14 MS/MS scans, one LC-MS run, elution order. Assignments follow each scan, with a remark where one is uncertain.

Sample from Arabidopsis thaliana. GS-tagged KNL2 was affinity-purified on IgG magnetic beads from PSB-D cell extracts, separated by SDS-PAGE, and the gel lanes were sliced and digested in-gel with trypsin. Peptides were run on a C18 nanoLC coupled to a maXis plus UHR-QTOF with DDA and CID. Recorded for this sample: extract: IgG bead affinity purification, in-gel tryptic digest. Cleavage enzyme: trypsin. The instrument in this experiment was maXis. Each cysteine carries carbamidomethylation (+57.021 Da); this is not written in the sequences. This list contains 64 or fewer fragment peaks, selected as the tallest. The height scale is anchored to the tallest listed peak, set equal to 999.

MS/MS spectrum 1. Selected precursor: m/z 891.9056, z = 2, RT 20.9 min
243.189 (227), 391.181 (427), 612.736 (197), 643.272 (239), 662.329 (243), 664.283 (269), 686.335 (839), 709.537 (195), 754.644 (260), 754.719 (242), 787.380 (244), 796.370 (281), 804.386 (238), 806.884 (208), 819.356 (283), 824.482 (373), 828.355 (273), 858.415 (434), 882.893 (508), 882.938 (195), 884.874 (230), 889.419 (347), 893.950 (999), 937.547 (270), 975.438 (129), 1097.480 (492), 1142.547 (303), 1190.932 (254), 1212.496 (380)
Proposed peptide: KLAEEDPDEIHDDEK
Posterior probability: 90%
Lower-ranked matches: none close
Modified residues: none; Calculated mass: 1781.7956 Da
Assignments:
y3	391.18
y5	643.27
b6	686.34
y14-NH3 2+	819.36
p-H2O 2+	882.89
y9	1097.48
y10	1212.50

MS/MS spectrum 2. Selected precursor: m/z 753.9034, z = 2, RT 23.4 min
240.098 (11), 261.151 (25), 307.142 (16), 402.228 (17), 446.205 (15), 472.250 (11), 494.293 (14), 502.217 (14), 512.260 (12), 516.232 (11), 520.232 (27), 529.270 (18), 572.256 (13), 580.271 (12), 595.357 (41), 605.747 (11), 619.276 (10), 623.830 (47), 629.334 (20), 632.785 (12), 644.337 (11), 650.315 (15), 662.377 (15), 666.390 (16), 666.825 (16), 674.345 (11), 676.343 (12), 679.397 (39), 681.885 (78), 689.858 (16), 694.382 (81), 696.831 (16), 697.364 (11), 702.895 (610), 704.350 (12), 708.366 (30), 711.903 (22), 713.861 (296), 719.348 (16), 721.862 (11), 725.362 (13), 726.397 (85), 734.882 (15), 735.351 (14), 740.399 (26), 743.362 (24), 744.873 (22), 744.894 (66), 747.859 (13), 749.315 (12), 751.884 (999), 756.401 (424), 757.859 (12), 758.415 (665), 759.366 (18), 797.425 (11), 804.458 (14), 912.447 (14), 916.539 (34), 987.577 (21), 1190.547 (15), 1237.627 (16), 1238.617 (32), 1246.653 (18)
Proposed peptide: LRPLDAHLAGSDNK
Posterior probability: 90%
Lower-ranked matches: none close
Modified residues: none; Calculated mass: 1505.7950 Da
Assignments:
y2	261.15
b7 2+	402.23
b9 2+	494.29
y5-H2O	502.22
y5	520.23
b5	595.36
b12 2+	623.83
b6	666.39
y13 2+	697.36
y7	704.35
p-H2O 2+	744.89
y9	912.45
b8	916.54
b9	987.58
y12	1237.63
b12	1246.65

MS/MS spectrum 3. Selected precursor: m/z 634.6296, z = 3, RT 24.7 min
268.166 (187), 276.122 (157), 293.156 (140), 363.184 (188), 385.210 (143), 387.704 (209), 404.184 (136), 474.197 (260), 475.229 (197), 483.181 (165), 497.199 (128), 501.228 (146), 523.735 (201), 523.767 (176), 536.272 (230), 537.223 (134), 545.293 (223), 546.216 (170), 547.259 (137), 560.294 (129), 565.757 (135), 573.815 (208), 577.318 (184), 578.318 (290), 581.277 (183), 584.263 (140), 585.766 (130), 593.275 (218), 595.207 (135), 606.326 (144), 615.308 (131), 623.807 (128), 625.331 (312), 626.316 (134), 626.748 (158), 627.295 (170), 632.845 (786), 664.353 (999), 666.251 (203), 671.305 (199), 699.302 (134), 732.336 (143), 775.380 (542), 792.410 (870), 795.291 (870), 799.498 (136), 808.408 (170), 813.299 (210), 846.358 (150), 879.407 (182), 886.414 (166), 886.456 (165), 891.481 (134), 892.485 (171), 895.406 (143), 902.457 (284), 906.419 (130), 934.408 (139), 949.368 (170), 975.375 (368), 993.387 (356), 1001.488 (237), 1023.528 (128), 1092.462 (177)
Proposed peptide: EDGSSHAEPTVQSTISEK
Posterior probability: 90%
Lower-ranked matches: none close
Modified residues: none; Calculated mass: 1900.8650 Da
Assignments:
y3	363.18
y7-H2O 2+	387.70
b10-H2O 2+	497.20
y10 2+	545.29
y5-NH3	560.29
y5	577.32
b6-H2O	595.21
y6	664.35
b7-H2O	666.25
y7-NH3	775.38
y7	792.41
b8-H2O	795.29
b8	813.30
y8	891.48
b10-H2O	993.39
b11-H2O	1092.46

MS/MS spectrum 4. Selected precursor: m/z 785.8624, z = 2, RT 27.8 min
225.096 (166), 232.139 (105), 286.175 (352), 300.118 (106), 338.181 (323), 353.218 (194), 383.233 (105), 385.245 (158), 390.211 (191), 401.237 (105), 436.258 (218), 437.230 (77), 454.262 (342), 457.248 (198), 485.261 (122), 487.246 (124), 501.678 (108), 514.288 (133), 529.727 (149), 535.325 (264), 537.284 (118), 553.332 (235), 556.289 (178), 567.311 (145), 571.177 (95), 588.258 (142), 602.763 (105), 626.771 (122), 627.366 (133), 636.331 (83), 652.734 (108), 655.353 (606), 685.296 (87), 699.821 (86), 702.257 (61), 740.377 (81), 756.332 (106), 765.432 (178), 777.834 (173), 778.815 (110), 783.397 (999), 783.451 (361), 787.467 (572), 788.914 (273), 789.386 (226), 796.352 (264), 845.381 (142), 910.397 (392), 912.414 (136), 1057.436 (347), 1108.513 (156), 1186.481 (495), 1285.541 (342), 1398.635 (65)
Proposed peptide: TALVEM(+15.99)NEYNASGR
Posterior probability: 99%
Lower-ranked matches: none close
Modified residues: oxidation on M6; Calculated mass: 1569.7093 Da
Assignments:
y2	232.14
b3	286.18
b4	385.25
y4	390.21
b5	514.29
y12 2+	699.82
y7	796.35
y8	910.40
y9	1057.44
y10	1186.48
y11	1285.54
y12	1398.64

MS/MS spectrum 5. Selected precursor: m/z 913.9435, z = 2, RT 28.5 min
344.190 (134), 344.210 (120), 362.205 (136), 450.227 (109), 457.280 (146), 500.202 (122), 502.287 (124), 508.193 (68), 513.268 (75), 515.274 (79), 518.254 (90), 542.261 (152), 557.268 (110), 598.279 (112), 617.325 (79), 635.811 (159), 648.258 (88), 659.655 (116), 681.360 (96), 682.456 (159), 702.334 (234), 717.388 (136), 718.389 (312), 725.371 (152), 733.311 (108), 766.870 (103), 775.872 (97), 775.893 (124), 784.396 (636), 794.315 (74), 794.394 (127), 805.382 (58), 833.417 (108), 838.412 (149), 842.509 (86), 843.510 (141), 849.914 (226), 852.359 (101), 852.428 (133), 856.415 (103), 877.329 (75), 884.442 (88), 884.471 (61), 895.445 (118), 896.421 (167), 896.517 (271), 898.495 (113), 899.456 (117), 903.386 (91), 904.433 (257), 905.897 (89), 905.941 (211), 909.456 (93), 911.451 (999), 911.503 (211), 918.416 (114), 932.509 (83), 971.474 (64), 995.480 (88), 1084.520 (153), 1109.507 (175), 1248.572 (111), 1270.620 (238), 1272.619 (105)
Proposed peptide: AGMPTVSVNHDTGGGSAIR
Posterior probability: 90%
Lower-ranked matches: none close
Modified residues: none; Calculated mass: 1825.8741 Da
Assignments:
b6	557.27
y7	617.33
y13 2+	635.81
y8	718.39
b8-H2O	725.37
y16-NH3 2+	775.87
y16 2+	784.40
y9	833.42
y17 2+	849.91
y11	1084.52
b11	1109.51
y13	1270.62

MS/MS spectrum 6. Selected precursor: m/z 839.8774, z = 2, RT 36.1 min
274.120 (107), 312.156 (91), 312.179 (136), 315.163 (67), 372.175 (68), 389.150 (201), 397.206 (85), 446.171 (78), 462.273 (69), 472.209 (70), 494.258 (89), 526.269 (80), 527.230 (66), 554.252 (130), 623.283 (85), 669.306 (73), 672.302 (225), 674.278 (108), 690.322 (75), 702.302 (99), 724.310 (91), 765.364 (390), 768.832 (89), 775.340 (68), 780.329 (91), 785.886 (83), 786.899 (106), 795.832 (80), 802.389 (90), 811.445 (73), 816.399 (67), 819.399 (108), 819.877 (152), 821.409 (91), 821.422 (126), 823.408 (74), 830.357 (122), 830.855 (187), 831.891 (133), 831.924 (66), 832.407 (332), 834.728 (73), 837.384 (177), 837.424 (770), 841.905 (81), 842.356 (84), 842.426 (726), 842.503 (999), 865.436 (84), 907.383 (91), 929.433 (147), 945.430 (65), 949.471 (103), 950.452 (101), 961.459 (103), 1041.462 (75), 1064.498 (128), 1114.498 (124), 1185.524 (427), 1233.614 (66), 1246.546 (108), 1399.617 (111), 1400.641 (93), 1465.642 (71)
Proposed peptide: AAAEGNTDFFEVDHR
Posterior probability: 90%
Lower-ranked matches: none close
Modified residues: none; Calculated mass: 1677.7383 Da
Assignments:
y2	312.18
y4	526.27
y12-H2O 2+	724.31
y13 2+	768.83
y14-NH3 2+	795.83
y6	802.39
p-H2O 2+	830.86
y7	949.47
y8	1064.50
y12	1465.64

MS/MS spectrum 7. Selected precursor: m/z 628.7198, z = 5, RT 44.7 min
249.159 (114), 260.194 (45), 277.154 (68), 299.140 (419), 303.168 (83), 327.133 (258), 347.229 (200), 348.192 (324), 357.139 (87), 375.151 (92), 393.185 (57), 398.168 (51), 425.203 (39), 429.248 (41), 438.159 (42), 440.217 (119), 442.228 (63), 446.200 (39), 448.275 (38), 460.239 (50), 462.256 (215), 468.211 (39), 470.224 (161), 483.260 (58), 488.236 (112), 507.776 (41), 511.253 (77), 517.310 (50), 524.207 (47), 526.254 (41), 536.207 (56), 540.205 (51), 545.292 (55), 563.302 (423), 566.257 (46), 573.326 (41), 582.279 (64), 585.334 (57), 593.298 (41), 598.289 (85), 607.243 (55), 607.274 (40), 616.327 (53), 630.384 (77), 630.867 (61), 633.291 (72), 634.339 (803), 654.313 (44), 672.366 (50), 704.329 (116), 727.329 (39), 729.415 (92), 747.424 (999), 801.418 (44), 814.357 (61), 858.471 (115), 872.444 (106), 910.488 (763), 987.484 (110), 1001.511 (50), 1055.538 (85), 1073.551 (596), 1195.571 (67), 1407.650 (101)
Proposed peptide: VLSFIAKPDNAGYGSVIPDAHDAESHSLTK
Posterior probability: 90%
Lower-ranked matches: none close
Modified residues: none; Calculated mass: 3138.5622 Da
Assignments:
b4-H2O	429.25
y4	448.28
y5	585.33
y11 2+	598.29
y6	672.37
y13 2+	704.33
y7	801.42
y8	872.44
y9	987.48
y11	1195.57
y13	1407.65
Looks chimeric with: AIYYLATDSLK, charge 2, m/z 629.34; its peaks: y3 347.23, b3 348.19, y4 462.26, b4 511.25, y5 563.30, y6 634.34, y7 747.42, y8 910.49, y9 1073.55

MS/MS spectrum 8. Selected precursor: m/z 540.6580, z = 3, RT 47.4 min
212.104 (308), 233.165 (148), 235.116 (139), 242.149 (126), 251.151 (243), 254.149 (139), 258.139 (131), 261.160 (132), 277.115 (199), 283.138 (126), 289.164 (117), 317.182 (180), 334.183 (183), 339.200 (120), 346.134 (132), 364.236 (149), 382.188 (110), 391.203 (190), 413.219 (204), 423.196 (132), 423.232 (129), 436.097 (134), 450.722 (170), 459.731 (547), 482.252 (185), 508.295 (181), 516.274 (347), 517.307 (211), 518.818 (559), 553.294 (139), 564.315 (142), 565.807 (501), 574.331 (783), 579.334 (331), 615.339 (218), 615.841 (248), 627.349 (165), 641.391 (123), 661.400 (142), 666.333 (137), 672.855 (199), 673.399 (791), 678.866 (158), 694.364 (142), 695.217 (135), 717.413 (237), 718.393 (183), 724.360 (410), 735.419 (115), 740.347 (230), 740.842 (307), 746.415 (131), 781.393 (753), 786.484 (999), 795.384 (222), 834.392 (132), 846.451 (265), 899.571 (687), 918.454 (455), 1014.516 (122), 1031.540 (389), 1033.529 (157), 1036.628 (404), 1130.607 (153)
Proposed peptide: AQVTAIHLIVGTLQR
Posterior probability: 99%
Lower-ranked matches: none close
Modified residues: none; Calculated mass: 1618.9519 Da
Assignments:
int IHL	364.24
int TAIH	423.23
y4	517.31
y9 2+	518.82
y5	574.33
y12 2+	661.40
y6	673.40
y7	786.48
y8	899.57
y9	1036.63

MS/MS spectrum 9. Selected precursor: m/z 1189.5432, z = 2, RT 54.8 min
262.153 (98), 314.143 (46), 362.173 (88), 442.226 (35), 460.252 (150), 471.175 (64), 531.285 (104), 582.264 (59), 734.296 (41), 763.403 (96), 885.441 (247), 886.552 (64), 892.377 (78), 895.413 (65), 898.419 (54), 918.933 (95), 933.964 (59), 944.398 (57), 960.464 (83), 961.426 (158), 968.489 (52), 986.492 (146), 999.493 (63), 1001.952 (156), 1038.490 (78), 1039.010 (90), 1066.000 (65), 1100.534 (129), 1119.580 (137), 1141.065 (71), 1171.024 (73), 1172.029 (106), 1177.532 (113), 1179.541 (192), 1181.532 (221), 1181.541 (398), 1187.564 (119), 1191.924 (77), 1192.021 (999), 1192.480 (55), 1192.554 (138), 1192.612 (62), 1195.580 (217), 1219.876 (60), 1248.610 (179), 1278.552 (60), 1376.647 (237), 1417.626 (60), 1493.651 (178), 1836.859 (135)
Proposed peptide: M(+15.99)TLGYCFIEFNTPQEAQNAK
Posterior probability: 90%
Lower-ranked matches: none close
Modified residues: oxidation on M1; Calculated mass: 2377.0719 Da
Assignments:
b3	362.17
y4	460.25
y5	531.29
b5	582.26
y8	885.44
y9-H2O	968.49
y9	986.49
y10	1100.53
b10	1278.55
y12	1376.65
b12	1493.65

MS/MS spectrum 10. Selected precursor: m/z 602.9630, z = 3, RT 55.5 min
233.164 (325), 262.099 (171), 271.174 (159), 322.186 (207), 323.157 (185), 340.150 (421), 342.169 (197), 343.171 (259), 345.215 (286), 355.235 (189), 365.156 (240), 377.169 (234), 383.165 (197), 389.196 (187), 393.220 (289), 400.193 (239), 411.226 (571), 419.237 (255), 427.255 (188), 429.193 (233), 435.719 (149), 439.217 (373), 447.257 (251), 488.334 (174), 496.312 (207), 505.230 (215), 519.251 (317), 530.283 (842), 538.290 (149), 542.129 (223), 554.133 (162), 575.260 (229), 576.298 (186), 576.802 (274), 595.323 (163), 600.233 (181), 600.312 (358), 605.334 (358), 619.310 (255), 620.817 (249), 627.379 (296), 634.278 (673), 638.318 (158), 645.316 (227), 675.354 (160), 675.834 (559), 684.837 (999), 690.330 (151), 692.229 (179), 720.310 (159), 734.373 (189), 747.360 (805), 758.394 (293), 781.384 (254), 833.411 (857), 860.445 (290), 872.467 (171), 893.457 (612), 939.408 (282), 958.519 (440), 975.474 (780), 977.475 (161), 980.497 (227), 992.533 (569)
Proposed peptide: (-17.03)-QDLVESGHSLLDHAFR
Posterior probability: 99%
Lower-ranked matches: none close
Modified residues: cyclisation to pyroglutamate on the N-terminus; Calculated mass: 1805.8697 Da
Assignments:
y2	322.19
y5 2+	323.16
b3	340.15
y3	393.22
a4	411.23
b4	439.22
y4	530.28
y10 2+	576.80
y5	645.32
y12-H2O 2+	675.83
y12 2+	684.84
y13 2+	734.37
y6	758.39
y8	958.52

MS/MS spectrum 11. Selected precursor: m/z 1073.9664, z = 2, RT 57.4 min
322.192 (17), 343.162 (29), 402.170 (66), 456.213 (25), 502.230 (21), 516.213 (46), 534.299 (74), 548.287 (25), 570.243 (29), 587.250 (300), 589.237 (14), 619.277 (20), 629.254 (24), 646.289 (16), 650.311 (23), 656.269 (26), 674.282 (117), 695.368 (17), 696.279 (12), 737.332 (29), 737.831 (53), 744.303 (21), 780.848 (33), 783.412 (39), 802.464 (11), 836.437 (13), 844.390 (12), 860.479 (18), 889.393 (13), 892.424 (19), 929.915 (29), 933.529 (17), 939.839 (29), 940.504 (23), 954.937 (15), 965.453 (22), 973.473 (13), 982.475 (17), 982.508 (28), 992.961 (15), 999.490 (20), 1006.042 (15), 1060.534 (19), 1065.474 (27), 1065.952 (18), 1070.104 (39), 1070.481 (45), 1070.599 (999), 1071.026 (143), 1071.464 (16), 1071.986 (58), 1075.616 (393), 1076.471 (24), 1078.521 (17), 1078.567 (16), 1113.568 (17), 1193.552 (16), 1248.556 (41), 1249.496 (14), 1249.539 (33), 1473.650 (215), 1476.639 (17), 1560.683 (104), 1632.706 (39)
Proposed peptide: (+42.01)-VMGGEASM(+15.99)ELDQCFQKMK
Posterior probability: 35%
Lower-ranked matches: (+42.01)-VMGGEASMELDQCFQKM(+15.99)K [25%]
The fragments leave the site open.
Assignments, assuming the first:
b5	516.21
b6	587.25
a7	646.29
b7-H2O	656.27
b7	674.28
y11 2+	737.33
y12 2+	780.85
y11	1473.65
y12	1560.68

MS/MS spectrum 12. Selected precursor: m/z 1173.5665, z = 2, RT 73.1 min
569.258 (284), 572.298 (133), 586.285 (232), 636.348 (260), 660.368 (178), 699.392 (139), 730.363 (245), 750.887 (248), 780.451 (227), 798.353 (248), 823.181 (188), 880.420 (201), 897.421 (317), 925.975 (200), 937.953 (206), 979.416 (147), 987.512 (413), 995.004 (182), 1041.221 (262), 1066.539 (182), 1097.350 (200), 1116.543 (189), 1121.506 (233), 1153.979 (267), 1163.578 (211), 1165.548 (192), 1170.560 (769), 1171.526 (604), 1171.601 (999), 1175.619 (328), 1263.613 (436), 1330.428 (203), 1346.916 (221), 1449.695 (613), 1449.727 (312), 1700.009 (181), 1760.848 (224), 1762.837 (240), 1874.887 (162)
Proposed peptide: VGDSLNPDVWFEPTEVWEVK
Posterior probability: 90%
Lower-ranked matches: none close
Modified residues: none; Calculated mass: 2345.1216 Da
Assignments:
b6-NH3	569.26
b6	586.29
y5	660.37
b8	798.35
b9-NH3	880.42
b9	897.42
y15 2+	937.95
y8	987.51
y9	1116.54
y10	1263.61
y11	1449.70
y14	1760.85
y15	1874.89

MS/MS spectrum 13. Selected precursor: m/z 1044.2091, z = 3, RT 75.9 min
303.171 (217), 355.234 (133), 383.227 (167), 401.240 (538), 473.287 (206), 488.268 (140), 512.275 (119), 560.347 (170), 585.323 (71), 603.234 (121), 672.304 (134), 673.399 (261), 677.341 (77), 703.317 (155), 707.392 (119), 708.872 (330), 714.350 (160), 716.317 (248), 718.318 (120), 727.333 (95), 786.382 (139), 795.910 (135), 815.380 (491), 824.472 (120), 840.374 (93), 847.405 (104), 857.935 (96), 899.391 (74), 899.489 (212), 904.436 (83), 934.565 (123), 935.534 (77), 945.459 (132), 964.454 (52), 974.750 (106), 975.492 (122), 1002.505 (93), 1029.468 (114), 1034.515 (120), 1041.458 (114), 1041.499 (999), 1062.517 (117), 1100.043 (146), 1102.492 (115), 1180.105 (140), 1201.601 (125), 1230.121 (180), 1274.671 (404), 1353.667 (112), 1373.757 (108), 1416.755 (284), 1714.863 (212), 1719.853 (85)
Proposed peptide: FHSLSTLIIDNGLESSPQEEFLSLLGGAR
Posterior probability: 90%
Lower-ranked matches: none close
Modified residues: none; Calculated mass: 3129.5982 Da
Assignments:
y5	473.29
y7	673.40
y13 2+	708.87
y15 2+	795.91
b16 2+	857.94
y19 2+	1002.51
y13	1416.76
b16	1714.86
y16	1719.85

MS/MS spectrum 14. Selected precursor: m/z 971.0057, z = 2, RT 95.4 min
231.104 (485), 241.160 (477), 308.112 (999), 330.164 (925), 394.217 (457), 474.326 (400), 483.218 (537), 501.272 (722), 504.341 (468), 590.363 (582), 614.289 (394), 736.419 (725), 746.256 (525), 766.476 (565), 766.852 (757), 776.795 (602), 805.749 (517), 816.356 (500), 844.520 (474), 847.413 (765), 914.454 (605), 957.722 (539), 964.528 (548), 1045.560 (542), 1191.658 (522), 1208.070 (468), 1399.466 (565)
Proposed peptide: TEVLCFLNDIFDTLLK
Posterior probability: 90%
Lower-ranked matches: none close
Modified residues: only the fixed ones; Calculated mass: 1939.9965 Da
Assignments:
b3	330.16
y4	474.33
y6	736.42
y8	964.53
y10	1191.66